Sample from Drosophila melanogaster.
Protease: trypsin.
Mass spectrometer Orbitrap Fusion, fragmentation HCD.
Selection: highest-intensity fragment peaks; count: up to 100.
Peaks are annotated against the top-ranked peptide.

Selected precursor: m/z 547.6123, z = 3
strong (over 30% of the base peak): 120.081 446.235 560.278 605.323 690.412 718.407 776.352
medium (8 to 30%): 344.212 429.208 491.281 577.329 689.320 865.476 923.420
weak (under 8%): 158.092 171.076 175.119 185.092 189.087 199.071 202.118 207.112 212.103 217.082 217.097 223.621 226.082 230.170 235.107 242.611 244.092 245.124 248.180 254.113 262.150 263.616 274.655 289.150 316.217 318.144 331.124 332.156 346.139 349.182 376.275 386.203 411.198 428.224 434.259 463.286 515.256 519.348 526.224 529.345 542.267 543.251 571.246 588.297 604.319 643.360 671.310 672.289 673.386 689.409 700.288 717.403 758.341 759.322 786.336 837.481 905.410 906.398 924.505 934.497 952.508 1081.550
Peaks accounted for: y1 +R (175.12), y2 +S (262.15), y3 +S (349.18), y4 +P (446.24), y4(2+) (223.62), y5 +N (560.28), y6 +E (689.32), y7 +S (776.35), y8 +F (923.42), b1 +[TMT6plex]-N (344.21), b2 +F (491.28), b4 +GG (605.32), b5 +L (718.41), b6 +F (865.48), b7 +S (952.51), b8 +E (1081.55), y1-NH3 (158.09), y2-NH3 (245.12), y3-NH3 (332.16), y4-H2O (428.22), y4-NH3 (429.21), y5-H2O (542.27), y5-NH3 (543.25), y6-H2O (671.31), y6-NH3 (672.29), y7-H2O (758.34), y7-NH3 (759.32), y8-H2O (905.41), y8-NH3 (906.40), b4-NH3 (588.30), b7-H2O (934.50), a1 (316.22), a2 (463.29), a4 (577.33), a5 (690.41), a6 (837.48), int PS (185.09), int SE-CO (189.09), int SE-H2O (199.07), int FS-CO (207.11), int NP (212.10), int SE (217.08), int FS-H2O (217.10), int EN-H2O (226.08), int FS (235.11), int EN (244.09), int SEN (331.12), imm F (120.08), intact tag (230.17)
Leading candidate: [TMT6plex]-NFGGLFSENPSSR (high, 99%)
Mods: a TMT 6/10/11-plex tag on the N-terminus
Formula: C69[13C]4H110N19[15N]O23
Bonds covered: 11 of 12
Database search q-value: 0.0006
Order not shown by the fragments: none